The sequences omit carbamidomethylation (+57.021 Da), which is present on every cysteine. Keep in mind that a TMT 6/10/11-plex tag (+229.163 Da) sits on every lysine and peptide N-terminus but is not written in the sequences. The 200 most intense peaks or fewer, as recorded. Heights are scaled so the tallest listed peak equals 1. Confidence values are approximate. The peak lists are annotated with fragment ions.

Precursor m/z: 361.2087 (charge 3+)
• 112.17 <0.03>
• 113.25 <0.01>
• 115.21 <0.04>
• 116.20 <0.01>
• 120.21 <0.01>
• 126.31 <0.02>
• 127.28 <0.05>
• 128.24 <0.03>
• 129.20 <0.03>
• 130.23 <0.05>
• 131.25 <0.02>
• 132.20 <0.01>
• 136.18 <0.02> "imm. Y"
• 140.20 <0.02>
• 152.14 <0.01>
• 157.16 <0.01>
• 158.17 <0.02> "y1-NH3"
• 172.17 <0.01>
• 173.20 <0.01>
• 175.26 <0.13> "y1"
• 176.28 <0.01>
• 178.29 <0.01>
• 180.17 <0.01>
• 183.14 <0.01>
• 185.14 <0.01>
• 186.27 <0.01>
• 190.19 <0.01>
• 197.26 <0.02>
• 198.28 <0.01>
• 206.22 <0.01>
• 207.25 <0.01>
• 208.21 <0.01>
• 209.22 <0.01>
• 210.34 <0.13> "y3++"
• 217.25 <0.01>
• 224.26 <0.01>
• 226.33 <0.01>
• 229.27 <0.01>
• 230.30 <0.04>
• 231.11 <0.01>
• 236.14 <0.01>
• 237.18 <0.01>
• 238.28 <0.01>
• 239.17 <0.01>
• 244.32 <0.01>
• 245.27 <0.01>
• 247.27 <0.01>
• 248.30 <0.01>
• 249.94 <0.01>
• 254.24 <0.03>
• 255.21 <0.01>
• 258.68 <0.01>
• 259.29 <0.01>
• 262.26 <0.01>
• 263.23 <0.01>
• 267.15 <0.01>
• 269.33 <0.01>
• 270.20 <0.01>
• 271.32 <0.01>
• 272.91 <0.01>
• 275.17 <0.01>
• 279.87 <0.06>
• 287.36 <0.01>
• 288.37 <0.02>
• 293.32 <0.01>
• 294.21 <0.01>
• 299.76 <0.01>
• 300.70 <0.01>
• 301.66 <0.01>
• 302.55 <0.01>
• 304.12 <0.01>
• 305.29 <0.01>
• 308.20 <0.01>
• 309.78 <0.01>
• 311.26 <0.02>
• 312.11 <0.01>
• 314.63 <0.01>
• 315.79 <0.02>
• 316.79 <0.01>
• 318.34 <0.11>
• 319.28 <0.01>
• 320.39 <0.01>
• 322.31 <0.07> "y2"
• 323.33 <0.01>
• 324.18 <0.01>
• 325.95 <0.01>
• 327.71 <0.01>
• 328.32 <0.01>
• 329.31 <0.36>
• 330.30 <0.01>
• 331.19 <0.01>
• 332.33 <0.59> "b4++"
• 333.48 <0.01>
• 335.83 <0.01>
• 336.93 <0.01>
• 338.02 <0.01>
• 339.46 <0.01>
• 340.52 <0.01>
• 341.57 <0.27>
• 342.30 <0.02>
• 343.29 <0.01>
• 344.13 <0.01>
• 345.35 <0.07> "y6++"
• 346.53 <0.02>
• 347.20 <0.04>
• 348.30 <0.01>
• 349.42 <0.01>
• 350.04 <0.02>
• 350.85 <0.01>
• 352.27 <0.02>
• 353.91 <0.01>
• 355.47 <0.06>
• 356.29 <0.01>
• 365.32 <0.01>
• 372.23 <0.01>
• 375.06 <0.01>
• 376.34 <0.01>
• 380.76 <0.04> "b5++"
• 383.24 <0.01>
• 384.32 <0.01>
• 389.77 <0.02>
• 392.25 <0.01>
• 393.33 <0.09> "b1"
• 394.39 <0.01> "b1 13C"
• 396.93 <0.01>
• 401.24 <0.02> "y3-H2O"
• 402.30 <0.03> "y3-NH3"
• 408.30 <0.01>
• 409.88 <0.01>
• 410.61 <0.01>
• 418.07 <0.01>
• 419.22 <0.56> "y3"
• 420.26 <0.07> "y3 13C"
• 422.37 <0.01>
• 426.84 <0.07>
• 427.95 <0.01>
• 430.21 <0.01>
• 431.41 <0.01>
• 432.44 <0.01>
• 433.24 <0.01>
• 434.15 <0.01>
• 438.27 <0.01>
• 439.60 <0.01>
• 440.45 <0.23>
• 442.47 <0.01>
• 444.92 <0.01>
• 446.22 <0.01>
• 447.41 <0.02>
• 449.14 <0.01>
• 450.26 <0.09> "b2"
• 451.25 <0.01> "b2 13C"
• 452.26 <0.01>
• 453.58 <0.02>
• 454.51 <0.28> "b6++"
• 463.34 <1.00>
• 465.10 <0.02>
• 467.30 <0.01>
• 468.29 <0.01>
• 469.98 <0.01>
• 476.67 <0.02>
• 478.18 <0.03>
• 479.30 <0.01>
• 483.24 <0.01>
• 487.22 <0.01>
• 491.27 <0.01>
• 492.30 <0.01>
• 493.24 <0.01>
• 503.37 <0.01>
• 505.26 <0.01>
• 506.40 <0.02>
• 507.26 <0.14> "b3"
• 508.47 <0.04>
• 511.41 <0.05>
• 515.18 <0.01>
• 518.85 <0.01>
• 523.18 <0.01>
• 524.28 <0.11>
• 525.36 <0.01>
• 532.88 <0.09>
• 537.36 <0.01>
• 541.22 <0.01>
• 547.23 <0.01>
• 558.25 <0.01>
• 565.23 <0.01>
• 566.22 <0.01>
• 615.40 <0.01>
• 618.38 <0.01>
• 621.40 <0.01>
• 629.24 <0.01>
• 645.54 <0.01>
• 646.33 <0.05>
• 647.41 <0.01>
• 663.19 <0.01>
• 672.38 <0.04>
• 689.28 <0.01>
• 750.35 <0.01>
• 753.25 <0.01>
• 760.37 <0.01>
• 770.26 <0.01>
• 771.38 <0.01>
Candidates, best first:
#1 YGGRPFR - firm
Modified residues: only the fixed ones
Formula: C47[13C]4H77N14[15N]O11
Calculated monoisotopic mass: 1080.6032 Da
Share of listed intensity explained: 37%
Species: Paratrimastix pyriformis
Neutral mass: 1080.604 Da

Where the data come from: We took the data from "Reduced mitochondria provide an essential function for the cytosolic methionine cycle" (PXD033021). Sample origin: Paratrimastix pyriformis. Sample conditions: material: cells; tmt channels: differential centrifugation subcellular fractions (LOPIT). Cleaved with trypsin. Setup: Orbitrap Fusion, CID. MS2 resolution: low (0.5 m/z tolerance).